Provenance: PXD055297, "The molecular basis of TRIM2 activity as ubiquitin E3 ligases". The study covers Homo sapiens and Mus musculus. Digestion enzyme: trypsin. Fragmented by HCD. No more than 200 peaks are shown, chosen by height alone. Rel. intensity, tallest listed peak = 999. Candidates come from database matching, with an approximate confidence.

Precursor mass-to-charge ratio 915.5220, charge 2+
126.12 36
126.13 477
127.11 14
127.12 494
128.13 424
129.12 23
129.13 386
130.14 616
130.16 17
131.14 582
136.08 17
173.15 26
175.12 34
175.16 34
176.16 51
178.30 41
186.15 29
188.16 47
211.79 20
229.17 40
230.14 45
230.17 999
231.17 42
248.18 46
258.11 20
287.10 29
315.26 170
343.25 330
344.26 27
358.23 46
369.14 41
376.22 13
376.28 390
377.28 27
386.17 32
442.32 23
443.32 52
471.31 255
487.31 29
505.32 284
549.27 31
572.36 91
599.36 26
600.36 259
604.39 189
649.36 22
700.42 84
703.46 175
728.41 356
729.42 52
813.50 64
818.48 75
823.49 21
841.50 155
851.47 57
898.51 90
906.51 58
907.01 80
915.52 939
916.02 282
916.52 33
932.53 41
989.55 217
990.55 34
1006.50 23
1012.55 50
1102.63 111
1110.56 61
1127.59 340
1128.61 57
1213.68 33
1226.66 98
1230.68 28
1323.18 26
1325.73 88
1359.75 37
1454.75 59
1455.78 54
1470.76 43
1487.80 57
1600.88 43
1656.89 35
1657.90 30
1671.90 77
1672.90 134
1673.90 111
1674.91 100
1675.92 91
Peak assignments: 126.12 reporter ion, 126.13 reporter ion, 127.12 reporter ion, 128.13 reporter ion, 129.13 reporter ion, 130.14 reporter ion, 131.14 reporter ion, 230.17 tag ion, 231.17 tag ion isotope, 258.11 internal-QE, 287.10 internal-GND, 315.26 a1, 343.25 b1, 344.26 b1 isotope, 376.28 y1, 377.28 y1 isotope, 386.17 internal-QEQ, 443.32 a2, 471.31 b2, 487.31 y2-H2O, 505.32 y2, 572.36 a3, 600.36 b3, 604.39 y3, 700.42 a4, 703.46 y4, 728.41 b4, 729.42 b4 isotope, 813.50 a5, 818.48 y5, 823.49 b5-H2O, 841.50 b5, 898.51 b6, 907.01 parent-NH3²⁺, 915.52 parent²⁺, 916.02 parent²⁺ isotope, 916.52 parent²⁺ 2nd isotope, 932.53 y6, 989.55 y7, 990.55 y7 isotope, 1102.63 y8, 1110.56 b8-NH3, 1127.59 b8, 1226.66 b9, 1230.68 y9, 1325.73 b10, 1470.76 y11-NH3, 1487.80 y11
Proposed sequence: [TMT6plex]-LQEQLGNDVVEK[TMT6plex] [99%]
Modified residues: a TMT 6/10/11-plex tag on the N-terminus and a TMT 6/10/11-plex tag on K12 | Share of listed intensity explained: 85% | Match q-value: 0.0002 | Protein match: Phosphomannomutase 2 (Pmm2, Q9Z2M7) | Location: 48-59 | Organism: Mus musculus | Precursor neutral mass: 1829.029 Da